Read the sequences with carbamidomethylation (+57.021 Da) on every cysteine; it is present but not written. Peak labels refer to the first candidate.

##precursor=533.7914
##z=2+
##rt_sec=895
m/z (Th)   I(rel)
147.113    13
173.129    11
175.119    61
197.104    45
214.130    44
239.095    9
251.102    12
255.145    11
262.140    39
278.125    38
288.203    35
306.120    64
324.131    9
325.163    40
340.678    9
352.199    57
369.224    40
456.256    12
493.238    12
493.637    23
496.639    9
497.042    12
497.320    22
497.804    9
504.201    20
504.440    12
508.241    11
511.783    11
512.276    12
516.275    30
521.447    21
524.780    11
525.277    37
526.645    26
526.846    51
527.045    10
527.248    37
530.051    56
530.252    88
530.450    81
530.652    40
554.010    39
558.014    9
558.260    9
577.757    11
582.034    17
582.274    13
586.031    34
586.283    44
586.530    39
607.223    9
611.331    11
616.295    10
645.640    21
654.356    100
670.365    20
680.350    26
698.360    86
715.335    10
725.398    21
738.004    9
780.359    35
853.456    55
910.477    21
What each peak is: {"175.12": "y1 +R", "369.22": "y3 +PP", "456.26": "y4 +S", "654.36": "y6 +PT", "725.40": "y7 +A", "853.46": "y8 +Q", "214.13": "b2 +GR", "611.33": "b6", "698.36": "b7 +S", "255.15": "y2-NH3", "352.20": "y3-NH3", "197.10": "b2-NH3", "325.16": "b3-NH3", "680.35": "b7-H2O", "340.68": "b7-H2O++", "670.37": "a7", "524.78": "p-H2O++", "525.28": "p-NH3++"}
Best candidate: GRQAPTSPPR
Probability: 99%
PTMs: none | Theoretical neutral mass: 1065.5679 Da | Mass error: +0.3 ppm | Bonds covered: 6 of 9 | Source protein: Immunoglobulin superfamily member 8 (IGSF8, Q969P0) | Position in protein: 164-173 | Residues whose order the peaks leave open: G1-R2, P5-T6

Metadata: The biological material was derived from Homo sapiens. Virotrap traps protein complexes inside HIV-1 GAG-based virus-like particles released from HEK293T cells, avoiding cell lysis. Particles were purified and analysed by LC-MS/MS for several GAG-bait fusions (A20 with and without TNF, FADD, MYD88, NEMO, RNF41, TANK) against 19 unrelated control experiments. Small-molecule targets were also trapped using a GAG-eDHFR bait with methotrexate-linked simvastatin, tamoxifen or reversine versus DMSO. Experimental condition: strain: HEK293T; material: virus-like particles; genotype: GAG-unrelated bait (control). Cleaved with trypsin. Frag. method: HCD.